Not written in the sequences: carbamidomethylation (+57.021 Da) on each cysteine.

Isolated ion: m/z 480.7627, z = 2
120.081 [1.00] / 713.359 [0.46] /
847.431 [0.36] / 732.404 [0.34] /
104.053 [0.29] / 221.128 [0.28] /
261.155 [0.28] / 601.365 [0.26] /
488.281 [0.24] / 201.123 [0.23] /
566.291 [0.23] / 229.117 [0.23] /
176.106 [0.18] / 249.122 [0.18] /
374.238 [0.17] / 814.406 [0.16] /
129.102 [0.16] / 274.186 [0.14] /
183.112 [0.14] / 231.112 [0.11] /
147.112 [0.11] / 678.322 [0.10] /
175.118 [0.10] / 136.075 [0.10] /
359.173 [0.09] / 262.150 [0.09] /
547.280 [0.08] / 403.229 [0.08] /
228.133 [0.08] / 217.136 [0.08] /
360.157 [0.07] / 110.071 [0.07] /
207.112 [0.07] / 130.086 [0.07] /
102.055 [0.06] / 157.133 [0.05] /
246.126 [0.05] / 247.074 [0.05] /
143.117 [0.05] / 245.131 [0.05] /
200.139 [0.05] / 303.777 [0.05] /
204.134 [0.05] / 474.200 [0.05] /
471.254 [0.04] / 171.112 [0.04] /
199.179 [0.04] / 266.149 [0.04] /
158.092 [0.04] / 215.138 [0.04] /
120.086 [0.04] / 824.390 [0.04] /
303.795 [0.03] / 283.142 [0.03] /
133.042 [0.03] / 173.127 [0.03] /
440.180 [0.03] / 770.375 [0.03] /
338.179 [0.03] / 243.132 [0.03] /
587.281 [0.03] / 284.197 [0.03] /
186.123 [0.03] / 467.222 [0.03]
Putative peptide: IDMLNIGGK - 0.99
Modifications: none
Monoisotopic mass: 959.5110 Da
Intensity explained: 43%
Backbone bonds with an ion: 8 of 8
Protein match: Enhancer of mRNA-decapping protein 4-like isoform X1 (LOC116289775, A0A6P8H813)
Neutral mass: 959.511 Da
Peptide ends: one end was not made by the enzyme
Peak identities: 847.431 (y8); 732.404 (y7); 104.053 (imm(M)); 261.155 (y3); 601.365 (y6); 488.281 (y5); 201.123 (a2); 229.117 (b2); 374.238 (y4); 814.406 (b8); 129.102 (y1-H2O); 147.112 (y1); 359.173 (int. MLN); 228.133 (int. IGG); 360.157 (b3); 130.086 (y1-NH3); 204.134 (y2); 474.200 (int. DMLN); 471.254 (y5-NH3); 587.281 (b5); 186.123 (y2-H2O)

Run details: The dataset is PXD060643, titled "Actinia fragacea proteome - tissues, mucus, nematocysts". Sample: Actinia fragacea. The sample: extract: SDT buffer protein extract, trypsin digest. The enzyme used for digestion was trypsin. The measurements used Q Exactive HF as the mass spectrometer and HCD for fragmentation.